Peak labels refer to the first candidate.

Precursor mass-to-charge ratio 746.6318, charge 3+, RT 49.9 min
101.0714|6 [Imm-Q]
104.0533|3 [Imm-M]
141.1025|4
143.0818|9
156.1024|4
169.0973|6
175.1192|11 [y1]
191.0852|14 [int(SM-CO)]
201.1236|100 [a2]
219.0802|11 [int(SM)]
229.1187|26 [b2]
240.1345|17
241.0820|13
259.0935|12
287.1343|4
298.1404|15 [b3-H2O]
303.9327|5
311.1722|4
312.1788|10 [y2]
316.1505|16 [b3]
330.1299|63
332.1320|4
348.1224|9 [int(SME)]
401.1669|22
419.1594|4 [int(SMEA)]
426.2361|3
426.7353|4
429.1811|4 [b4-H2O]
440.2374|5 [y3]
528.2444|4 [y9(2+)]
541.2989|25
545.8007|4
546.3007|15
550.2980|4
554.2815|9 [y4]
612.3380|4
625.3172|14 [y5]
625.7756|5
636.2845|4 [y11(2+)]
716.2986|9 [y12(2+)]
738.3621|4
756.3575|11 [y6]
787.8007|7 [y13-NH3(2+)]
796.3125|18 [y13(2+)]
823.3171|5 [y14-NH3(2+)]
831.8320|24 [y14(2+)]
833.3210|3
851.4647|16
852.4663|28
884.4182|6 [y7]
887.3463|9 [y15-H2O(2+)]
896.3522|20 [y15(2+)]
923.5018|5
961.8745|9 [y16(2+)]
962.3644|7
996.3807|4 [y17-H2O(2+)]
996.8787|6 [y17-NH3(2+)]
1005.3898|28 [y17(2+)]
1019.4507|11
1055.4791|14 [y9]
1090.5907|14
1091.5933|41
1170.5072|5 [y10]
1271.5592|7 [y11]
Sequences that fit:
#1 DISMEAC(+57.02)C(+57.02)TDGNQMANQHR (99%)
Modifications: carbamidomethylation on C7 and carbamidomethylation on C8 | Molecular formula: C84H136N30O34S4 | Calculated monoisotopic mass: 2236.8718 Da | Backbone bonds with an ion: 16 of 18 | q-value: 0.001 | Source protein: Fibulin-1 (Fbln1, Q08879) | Taxon: Mus musculus | Termini: one end was not made by the enzyme

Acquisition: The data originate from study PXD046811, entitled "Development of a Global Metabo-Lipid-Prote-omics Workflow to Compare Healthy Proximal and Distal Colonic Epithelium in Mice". Taxon: Mus musculus. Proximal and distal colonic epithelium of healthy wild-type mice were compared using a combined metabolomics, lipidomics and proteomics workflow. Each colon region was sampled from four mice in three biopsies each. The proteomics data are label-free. Enzyme used for proteolysis: trypsin. MS instrument: Q Exactive HF-X | fragmentation: HCD.